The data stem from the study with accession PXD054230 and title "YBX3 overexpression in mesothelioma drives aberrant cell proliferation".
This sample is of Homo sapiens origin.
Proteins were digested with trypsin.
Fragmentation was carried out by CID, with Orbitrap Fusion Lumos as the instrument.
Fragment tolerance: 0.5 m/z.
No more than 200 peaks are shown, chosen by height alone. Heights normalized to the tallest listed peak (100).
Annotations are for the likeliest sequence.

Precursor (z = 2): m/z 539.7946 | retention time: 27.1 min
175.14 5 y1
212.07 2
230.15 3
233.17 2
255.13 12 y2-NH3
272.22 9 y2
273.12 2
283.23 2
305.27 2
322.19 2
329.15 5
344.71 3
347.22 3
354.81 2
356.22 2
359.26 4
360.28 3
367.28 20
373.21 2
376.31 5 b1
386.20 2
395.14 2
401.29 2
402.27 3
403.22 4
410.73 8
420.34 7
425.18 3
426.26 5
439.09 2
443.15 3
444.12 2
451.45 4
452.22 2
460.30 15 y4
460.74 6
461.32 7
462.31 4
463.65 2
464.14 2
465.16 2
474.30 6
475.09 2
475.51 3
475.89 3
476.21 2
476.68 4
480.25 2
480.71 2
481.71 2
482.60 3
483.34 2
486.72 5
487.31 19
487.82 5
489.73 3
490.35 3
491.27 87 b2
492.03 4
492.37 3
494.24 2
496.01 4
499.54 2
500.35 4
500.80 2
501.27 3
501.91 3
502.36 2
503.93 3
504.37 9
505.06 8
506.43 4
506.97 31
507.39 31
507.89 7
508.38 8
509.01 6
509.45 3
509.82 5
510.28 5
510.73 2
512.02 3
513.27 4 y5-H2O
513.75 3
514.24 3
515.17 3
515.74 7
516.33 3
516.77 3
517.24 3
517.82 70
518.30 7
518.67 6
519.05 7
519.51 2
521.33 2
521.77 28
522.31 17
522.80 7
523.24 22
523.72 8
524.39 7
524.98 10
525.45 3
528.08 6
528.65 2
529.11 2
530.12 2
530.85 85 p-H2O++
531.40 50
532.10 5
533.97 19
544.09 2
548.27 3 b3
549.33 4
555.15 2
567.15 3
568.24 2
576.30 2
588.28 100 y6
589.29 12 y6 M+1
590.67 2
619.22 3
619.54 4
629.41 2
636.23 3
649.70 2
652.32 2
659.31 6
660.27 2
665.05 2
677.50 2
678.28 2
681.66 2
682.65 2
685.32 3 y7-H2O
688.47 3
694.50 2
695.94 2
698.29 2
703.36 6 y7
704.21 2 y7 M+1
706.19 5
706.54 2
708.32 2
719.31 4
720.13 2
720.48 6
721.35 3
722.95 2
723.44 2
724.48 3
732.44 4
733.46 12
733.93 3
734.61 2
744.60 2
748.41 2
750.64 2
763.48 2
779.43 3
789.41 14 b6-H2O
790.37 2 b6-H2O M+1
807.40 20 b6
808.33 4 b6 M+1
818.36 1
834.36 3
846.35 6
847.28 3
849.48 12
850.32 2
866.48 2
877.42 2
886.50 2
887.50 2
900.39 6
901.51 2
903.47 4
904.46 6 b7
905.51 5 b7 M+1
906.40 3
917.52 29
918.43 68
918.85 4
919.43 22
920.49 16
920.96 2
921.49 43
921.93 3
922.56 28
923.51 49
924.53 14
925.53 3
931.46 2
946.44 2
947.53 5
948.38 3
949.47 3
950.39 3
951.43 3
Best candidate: (tmtpro)-ADGASTPR (prob. 0.99)
Modifications: a TMTpro tag on the N-terminus; Elemental formula: C38[13C]7H76N12[15N]2O16; Precursor mass error: +0.7 ppm; Explained intensity: 26%; Backbone bonds with an ion: 6 of 7; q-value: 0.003; Order not fixed by the main ion series: S5-T6